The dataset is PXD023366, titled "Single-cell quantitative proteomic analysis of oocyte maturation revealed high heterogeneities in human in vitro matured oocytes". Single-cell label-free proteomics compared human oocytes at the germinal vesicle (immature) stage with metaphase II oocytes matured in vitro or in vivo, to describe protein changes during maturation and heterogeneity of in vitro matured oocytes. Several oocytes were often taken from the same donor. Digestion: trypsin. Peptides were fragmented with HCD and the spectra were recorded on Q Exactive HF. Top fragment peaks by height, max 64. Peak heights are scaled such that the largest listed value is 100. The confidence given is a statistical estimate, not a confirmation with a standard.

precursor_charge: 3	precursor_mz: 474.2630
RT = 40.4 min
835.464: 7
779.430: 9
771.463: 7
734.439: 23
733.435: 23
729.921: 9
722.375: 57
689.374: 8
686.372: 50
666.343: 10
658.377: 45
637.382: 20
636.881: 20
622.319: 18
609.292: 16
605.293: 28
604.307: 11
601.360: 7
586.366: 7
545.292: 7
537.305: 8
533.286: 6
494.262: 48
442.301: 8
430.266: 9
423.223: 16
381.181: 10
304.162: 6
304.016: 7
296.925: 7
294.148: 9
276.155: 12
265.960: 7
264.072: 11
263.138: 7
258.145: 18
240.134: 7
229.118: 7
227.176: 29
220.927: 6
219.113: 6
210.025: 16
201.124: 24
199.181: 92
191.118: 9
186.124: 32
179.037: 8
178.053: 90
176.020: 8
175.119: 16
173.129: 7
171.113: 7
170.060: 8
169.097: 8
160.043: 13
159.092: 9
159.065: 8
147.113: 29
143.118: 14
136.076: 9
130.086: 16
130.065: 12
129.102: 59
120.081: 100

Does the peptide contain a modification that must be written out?
Nope.

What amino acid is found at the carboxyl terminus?
It is lysine (K).

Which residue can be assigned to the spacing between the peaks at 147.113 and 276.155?
That is a gap of 129.042, so it matches glutamate (E) (residue mass 129.043).

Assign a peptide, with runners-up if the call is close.
KISLEDIQAFEK (confidence 0.99)

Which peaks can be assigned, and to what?
mz,ion
147.11,y1 +K
276.16,y2 +E
423.22,y3 +F
494.26,y4 +A
622.32,y5 +Q
442.30,b4
686.37,b6 +ED
129.10,y1-H2O
130.09,y1-NH3
258.15,y2-H2O
604.31,y5-H2O
605.29,y5-NH3
658.38,a6
120.08,imm(F)

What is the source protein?
DnaJ homolog subfamily C member 9 (DNAJC9, Q8WXX5), residues 107 to 118.

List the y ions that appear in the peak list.
y1, y2, y3, y4 and y5.

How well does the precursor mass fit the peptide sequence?
That is an error of +4.4 ppm, since the calculated m/z is 474.2609.